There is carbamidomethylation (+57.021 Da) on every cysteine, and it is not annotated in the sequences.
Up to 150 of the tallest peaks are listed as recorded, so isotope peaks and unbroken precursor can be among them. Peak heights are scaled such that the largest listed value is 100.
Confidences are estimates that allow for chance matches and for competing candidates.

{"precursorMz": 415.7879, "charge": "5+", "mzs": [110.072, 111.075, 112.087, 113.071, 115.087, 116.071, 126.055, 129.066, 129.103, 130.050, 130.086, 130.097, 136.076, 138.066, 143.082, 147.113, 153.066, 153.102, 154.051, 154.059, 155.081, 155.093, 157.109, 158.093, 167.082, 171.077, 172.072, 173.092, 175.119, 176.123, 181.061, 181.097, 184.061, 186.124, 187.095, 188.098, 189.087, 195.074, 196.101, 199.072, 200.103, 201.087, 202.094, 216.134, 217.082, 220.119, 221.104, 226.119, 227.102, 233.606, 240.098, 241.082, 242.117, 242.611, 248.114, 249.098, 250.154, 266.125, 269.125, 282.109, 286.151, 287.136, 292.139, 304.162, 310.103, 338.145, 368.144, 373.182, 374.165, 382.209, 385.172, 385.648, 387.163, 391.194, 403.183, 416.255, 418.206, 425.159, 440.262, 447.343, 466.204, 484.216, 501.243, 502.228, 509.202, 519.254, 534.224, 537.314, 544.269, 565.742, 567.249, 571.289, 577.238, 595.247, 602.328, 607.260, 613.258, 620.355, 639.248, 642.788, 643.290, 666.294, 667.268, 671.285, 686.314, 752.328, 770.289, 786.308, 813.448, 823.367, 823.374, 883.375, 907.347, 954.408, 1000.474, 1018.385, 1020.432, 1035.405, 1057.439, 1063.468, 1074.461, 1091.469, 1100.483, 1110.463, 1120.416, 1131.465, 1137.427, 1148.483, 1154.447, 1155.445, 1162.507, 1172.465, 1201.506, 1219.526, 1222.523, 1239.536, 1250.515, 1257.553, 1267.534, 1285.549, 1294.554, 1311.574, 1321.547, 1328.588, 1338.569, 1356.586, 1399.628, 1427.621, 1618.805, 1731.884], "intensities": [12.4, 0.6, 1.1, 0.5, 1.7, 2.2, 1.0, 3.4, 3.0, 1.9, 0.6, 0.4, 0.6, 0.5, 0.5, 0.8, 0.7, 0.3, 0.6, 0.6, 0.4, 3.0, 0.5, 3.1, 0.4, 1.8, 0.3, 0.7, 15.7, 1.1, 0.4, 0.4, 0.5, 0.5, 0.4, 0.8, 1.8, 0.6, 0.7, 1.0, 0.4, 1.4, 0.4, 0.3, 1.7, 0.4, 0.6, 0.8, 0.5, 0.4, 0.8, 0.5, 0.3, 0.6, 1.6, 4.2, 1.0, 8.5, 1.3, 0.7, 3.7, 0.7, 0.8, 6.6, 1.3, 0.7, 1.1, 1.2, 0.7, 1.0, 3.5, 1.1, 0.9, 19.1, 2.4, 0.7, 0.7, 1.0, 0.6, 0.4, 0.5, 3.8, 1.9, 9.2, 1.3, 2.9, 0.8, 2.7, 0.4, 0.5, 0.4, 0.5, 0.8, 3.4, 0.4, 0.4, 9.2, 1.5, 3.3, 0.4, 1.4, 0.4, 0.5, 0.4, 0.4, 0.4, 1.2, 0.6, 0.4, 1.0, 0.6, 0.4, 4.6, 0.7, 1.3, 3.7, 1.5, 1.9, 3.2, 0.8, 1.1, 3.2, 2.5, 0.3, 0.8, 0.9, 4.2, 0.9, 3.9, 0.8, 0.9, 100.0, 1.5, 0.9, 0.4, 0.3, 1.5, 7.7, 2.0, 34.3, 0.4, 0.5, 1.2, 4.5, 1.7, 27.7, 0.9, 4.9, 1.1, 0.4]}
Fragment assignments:
  175.119 y1 +R
  304.162 y2 +E
  391.194 y3 +S
  196.101 y3 2+
  519.254 y4 +Q
  266.125 b2 +HQ
  403.183 b3 +H
  202.094 b3 2+
  534.224 b4 +M
  671.285 b5 +H
  786.308 b6 +D
  1057.439 b8 +RD
  1172.465 b9 +D
  1285.549 b10 +L
  1356.586 b11 +A
  1427.621 b12 +A
  157.109 y1-H2O
  158.093 y1-NH3
  286.151 y2-H2O
  287.136 y2-NH3
  373.182 y3-H2O
  374.165 y3-NH3
  187.095 y3-H2O 2+
  501.243 y4-H2O
  502.228 y4-NH3
  1000.474 y9-H2O
  248.114 b2-H2O
  249.098 b2-NH3
  385.172 b3-H2O
  1154.447 b9-H2O
  1267.534 b10-H2O
  1338.569 b11-H2O
  643.290 a5
  1257.553 a10
  1328.588 a11
  1399.628 a12
  115.087 int(AA-CO)
  143.082 int(AA)
  173.092 int(AE-CO)
  189.087 int(SE-CO)
  199.072 int(SE-H2O)
  201.087 int(AE)
  217.082 int(SE)
  387.163 int(DRD)
  110.072 imm(H)
  112.087 imm(R-NH3)
  111.075 imm(H) isotope
  176.123 y1 isotope
  1155.445 b9-H2O isotope
ID: HQHMHDRDDLAAEQSER, high, 99%
Modifications: none; Calculated mass: 2073.9035 Da; Share of listed intensity explained: 73%; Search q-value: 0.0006; Observed mass: 2073.903 Da; Residues the ladder does not order: H1-Q2, R7-D8

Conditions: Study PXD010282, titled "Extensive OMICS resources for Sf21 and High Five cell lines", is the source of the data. Species listed for the study: Spodoptera frugiperda and Trichoplusia ni. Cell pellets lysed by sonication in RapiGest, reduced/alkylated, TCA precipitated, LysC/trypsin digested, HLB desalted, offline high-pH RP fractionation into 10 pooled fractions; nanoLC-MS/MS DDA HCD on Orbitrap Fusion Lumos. Recorded for this sample: strain: Sf21; material: cells; extract: tryptic peptides, high pH reversed-phase prefractionated; method: MaxQuant Andromeda peak list, HCD FTMS. Peptides were produced with trypsin as the protease. The software merged each recognised isotope cluster into one peak at charge 1.